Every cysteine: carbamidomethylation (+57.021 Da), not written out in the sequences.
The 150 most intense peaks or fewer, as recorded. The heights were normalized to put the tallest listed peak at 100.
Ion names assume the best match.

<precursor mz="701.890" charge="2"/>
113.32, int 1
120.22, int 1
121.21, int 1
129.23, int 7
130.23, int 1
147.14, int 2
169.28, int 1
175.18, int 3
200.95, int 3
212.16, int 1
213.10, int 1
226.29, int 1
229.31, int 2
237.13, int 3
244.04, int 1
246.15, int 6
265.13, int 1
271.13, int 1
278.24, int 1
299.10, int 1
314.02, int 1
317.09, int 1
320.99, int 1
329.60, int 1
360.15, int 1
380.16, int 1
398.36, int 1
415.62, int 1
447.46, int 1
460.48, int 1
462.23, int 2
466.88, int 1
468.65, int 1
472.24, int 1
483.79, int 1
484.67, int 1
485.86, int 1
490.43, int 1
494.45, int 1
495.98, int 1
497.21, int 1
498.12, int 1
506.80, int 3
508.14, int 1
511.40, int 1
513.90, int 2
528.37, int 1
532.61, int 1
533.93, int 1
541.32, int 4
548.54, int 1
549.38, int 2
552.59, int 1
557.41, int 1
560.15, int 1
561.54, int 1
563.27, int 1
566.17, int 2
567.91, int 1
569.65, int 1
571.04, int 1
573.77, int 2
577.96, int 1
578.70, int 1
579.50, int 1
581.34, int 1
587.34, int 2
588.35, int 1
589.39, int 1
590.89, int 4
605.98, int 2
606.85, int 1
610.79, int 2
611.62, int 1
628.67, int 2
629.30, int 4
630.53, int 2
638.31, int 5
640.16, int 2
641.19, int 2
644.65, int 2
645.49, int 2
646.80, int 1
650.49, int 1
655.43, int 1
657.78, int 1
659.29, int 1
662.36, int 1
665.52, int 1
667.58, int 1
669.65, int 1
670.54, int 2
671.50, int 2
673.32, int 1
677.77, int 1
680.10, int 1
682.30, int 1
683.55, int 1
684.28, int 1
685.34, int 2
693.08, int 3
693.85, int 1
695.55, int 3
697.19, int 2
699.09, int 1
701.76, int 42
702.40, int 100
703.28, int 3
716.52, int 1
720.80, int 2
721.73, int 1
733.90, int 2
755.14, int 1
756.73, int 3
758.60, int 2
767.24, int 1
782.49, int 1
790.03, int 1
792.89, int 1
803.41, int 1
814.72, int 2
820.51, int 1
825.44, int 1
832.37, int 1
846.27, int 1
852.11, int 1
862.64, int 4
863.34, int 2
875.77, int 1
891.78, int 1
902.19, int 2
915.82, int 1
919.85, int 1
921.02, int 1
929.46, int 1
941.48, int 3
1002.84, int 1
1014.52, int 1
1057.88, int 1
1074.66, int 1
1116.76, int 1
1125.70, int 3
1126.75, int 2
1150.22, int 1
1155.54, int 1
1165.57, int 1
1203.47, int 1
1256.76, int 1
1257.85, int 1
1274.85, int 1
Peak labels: 129.23 = y1-H2O | 147.14 = y1 | 278.24 = y2 | 462.23 = y4 | 506.80 = b9++ | 557.41 = b5 | 638.31 = y11++ | 693.08 = precursor-H2O++ | 941.48 = b8 | 1074.66 = y9 | 1125.70 = b10 | 1256.76 = b11 | 1257.85 = b11 isotope | 1274.85 = y11
Putative peptide: KAEEVLRDALMK (prob. 99%)
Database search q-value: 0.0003
Order not fixed by the main ion series: A2-E3, E4-V5, L6-D8

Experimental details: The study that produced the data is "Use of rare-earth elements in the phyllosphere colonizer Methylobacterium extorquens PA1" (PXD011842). Taxonomy: Methylorubrum extorquens PA1. The sample: strain: PA1; material: bacterial cells. The proteins underwent trypsin digestion. Fragmentation: HCD; instrument: Orbitrap Fusion. Low-resolution MS/MS; allow 0.5 m/z on fragment masses.